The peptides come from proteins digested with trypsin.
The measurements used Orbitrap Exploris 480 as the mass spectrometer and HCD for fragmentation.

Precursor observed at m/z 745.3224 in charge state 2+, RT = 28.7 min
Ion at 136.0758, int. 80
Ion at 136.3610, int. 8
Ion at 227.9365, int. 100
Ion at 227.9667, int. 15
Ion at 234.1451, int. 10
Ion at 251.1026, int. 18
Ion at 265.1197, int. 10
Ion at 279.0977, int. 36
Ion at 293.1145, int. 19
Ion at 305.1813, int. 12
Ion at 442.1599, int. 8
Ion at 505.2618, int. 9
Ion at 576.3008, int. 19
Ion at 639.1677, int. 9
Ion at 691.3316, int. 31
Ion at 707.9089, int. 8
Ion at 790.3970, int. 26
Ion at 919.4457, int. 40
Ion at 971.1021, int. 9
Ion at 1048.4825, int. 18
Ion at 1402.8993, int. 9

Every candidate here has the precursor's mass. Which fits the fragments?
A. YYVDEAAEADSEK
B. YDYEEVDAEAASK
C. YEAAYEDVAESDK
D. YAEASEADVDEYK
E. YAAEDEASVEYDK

Selected: B, YDYEEVDAEAASK.

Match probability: 0.99
Fragment ions:
| m/z | ion |
|---|---|
| 234.1451 | y2 +SK |
| 305.1813 | y3 +A |
| 505.2618 | y5 +EA |
| 576.3008 | y6 +A |
| 691.3316 | y7 +D |
| 790.3970 | y8 +V |
| 919.4457 | y9 +E |
| 1048.4825 | y10 +E |
| 279.0977 | b2 +YD |
| 442.1599 | b3 +Y |
| 251.1026 | a2 |
| 265.1197 | internal-YE-CO |
| 293.1145 | internal-YE |
| 136.0758 | immonium Y |